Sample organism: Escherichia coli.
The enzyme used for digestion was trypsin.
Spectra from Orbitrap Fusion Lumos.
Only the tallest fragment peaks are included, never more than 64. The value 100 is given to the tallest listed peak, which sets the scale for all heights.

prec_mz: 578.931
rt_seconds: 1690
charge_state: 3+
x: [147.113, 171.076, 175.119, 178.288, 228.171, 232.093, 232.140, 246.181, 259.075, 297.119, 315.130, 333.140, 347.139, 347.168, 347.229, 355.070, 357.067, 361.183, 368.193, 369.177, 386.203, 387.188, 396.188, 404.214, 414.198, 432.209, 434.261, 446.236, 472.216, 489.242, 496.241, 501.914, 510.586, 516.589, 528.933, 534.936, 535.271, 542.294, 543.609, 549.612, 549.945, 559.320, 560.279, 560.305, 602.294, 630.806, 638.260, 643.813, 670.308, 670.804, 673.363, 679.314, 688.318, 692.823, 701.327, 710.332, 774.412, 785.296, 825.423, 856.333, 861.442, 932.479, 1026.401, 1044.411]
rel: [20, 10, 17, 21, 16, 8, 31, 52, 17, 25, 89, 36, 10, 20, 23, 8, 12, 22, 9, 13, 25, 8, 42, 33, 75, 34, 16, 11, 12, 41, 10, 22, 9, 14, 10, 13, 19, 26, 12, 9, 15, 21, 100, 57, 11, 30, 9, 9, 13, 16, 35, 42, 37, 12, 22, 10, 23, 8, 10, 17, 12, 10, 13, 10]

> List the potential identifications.
EM[Oxidation]LEHM[Oxidation]ASTLAQGER
Estimated probability: 0.99

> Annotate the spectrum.
175.119	y1
361.183	y3
489.242	y4
560.279	y5
673.363	y6
774.412	y7
861.442	y8
932.479	y9
472.216	y4-NH3
259.075	b2-H2O
638.260	b5-H2O
785.296	b6-H2O
856.333	b7-H2O
1044.411	b9-H2O
297.119	int. QGE-H2O
315.130	int. QGE

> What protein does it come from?
Integration host factor subunit beta (ihfB, P0A6Y3), residues 28 to 42.

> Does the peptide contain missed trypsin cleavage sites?
It has none.